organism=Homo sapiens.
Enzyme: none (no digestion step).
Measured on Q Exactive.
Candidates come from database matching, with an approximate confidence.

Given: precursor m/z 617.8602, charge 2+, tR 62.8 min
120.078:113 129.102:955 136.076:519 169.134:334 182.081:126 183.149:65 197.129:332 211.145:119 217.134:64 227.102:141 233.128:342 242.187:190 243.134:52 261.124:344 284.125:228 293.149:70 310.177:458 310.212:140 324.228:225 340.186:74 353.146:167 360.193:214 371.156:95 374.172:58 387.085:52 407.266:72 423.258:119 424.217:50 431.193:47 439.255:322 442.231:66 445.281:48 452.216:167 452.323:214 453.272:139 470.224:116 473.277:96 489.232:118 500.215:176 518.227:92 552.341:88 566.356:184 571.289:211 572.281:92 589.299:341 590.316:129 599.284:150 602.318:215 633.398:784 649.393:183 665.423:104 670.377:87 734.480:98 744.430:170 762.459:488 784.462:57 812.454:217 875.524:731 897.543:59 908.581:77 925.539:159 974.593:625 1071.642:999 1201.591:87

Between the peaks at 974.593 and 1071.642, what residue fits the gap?
The residue matching the gap of 97.049 is proline (P), residue mass 97.053.

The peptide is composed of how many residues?
Number of residues: 10.

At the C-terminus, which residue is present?
Tyrosine, written Y.

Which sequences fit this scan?
#1 YPVIEPLLKY - 99%

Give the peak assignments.
136.076 immonium Y
169.134 internal PV-CO
182.081 y(1)
183.149 internal PL-CO
197.129 internal PV
211.145 internal PL
227.102 internal EP
233.128 a(2)
242.187 internal LK
243.134 internal IE
261.124 b(2)
293.149 y(2)-NH3
310.177 y(2)
310.212 internal PVI
324.228 internal PLL
340.186 internal IEP
360.193 b(3)
423.258 y(3)
439.255 internal PVIE
445.281 a(4)
452.323 internal PLLK
453.272 internal IEPL
473.277 b(4)
602.318 b(5)
633.398 y(5)
649.393 internal PVIEPL
744.430 y(6)-H2O
784.462 a(7)
812.454 b(7)
875.524 y(7)
897.543 a(8)
925.539 b(8)
974.593 y(8)
1071.642 y(9)

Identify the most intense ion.
The ion at m/z 1071.642 is y(9), corresponding to the last 9 residues (PVIEPLLKY), charge 1+.

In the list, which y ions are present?
y1, y2, y3, y5, y7, y8 and y9.

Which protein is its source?
3'-5' RNA nuclease TATDN2 (TATDN2, Q93075), residues 661 to 670.

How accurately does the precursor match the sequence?
The error is +4.0 ppm relative to the theoretical m/z of 617.8577.